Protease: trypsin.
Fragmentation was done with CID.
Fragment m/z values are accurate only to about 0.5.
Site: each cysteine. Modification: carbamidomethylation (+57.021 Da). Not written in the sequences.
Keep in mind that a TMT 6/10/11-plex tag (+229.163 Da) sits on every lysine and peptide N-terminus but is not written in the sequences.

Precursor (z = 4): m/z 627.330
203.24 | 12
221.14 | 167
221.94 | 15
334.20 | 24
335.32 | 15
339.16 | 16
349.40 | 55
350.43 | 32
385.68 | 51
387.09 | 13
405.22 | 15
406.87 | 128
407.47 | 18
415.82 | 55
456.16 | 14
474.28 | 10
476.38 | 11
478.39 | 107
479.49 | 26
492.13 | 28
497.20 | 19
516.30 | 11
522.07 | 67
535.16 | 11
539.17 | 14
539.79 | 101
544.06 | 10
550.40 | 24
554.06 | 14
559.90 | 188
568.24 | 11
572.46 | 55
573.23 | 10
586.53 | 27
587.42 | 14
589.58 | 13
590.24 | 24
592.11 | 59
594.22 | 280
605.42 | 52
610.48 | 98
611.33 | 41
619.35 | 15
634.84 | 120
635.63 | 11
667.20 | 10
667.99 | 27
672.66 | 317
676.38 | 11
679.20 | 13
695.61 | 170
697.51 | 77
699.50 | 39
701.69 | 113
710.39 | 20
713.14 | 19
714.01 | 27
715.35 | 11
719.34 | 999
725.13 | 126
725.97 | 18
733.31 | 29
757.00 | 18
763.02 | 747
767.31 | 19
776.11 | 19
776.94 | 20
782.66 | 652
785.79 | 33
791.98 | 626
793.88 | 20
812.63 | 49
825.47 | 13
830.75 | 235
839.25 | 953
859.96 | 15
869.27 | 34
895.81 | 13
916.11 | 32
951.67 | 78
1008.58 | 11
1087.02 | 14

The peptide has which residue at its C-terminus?
It is aspartate (D).

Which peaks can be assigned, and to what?
y2 at 221.14, y3 at 334.20, b8²⁺ at 478.39, y5 at 492.13, b4 at 586.53, b4 M+1 at 587.42, y6 at 605.42, b5 at 699.50, b13²⁺ at 725.13, y8 at 733.31, b14²⁺ at 782.66, b15-NH3²⁺ or y9 at 830.75, b15²⁺ at 839.25, y18²⁺ at 869.27, b17²⁺ at 916.11, b18²⁺ at 951.67

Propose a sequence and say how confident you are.
  VADALANAAGHLDDLPGALSALSD [99%]

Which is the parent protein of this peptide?
Alpha globin 1 (Hba-a1, Q91VB8, Mus musculus), residues 63 to 86 (other genes whose proteins hold it: 5).

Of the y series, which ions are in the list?
y2, y3, y5, y6, y8 and y18.